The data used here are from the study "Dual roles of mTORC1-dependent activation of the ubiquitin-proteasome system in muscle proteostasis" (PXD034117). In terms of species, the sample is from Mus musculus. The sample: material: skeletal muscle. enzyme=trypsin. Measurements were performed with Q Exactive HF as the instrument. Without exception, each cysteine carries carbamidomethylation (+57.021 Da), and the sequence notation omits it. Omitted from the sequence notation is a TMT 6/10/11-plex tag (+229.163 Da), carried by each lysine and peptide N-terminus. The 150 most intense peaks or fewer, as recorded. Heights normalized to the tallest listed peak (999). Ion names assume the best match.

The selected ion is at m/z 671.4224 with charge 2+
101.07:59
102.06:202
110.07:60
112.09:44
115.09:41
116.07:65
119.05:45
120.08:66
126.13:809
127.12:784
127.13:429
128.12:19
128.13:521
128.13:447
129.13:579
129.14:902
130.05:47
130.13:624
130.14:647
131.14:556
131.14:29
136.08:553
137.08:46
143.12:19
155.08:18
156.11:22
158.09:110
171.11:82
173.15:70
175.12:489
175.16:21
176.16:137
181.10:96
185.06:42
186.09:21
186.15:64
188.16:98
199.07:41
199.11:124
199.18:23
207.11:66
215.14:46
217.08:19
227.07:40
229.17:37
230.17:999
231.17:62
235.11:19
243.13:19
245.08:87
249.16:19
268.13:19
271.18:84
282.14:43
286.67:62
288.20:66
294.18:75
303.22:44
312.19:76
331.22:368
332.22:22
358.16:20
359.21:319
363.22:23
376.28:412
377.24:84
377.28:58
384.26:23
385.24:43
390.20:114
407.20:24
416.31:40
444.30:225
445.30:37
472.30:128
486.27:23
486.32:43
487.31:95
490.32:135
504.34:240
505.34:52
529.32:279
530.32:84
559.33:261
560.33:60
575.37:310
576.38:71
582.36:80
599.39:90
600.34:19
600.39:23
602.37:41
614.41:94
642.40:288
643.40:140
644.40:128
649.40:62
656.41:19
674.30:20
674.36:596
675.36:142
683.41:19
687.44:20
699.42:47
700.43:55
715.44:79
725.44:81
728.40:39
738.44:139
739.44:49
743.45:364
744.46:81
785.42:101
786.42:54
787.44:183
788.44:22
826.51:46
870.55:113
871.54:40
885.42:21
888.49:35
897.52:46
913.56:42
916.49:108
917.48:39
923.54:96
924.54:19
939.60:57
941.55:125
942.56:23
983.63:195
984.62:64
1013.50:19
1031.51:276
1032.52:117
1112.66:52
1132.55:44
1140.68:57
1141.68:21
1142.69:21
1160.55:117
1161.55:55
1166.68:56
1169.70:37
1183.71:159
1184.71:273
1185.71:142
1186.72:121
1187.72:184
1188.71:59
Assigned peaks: y1 = 175.12, y2 = 288.20, y5 = 599.39, y8 = 870.55, y9 = 983.63, b1 = 359.21, b2 = 472.30, b3 = 529.32, b4 = 642.40, b5 = 743.45, b7 = 941.55, y1-NH3 = 158.09, y2-NH3 = 271.18, y3-NH3 = 384.26, y5-NH3 = 582.36, y6-NH3 = 683.41, b5-H2O = 725.44, b7-H2O = 923.54, a1 = 331.22, a2 = 444.30, a4 = 614.41, a7 = 913.56, internal ITP-H2O = 294.18, internal ITP = 312.19, internal LGIT = 385.24, imm. E = 102.06, imm. R-NH3 = 112.09, intact tag = 230.17, reporter ion = 126.13, reporter ion = 127.12, reporter ion = 127.13, reporter ion = 128.12, reporter ion = 128.13, reporter ion = 128.13, reporter ion = 129.13, reporter ion = 129.14, reporter ion = 130.13, reporter ion = 130.14, reporter ion = 131.14, reporter ion = 131.14, intact tag iso1 = 231.17, a1 iso1 = 332.22, a2 iso1 = 445.30, b3 iso1 = 530.32, y5 iso1 = 600.39, b5 iso1 = 744.46, y8 iso1 = 871.54, b7-H2O iso1 = 924.54, b7 iso1 = 942.56, y9 iso1 = 984.62
Peptide: ELGITPTIIR (99%)
PTMs: only the fixed ones; Elemental formula: C58[13C]4H109N14[15N]O17; Precursor error: +5.4 ppm; Matched intensity: 58%; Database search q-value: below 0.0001; Source protein: Probable aminopeptidase NPEPL1 (Npepl1, Q6NSR8); Observed mass: 1340.830 Da
Another precursor seems to contribute: CPIQGLVEGQSYQFR (3+), giving b3 = 600.34, b4 = 728.40, b5 = 785.42, y7 = 885.42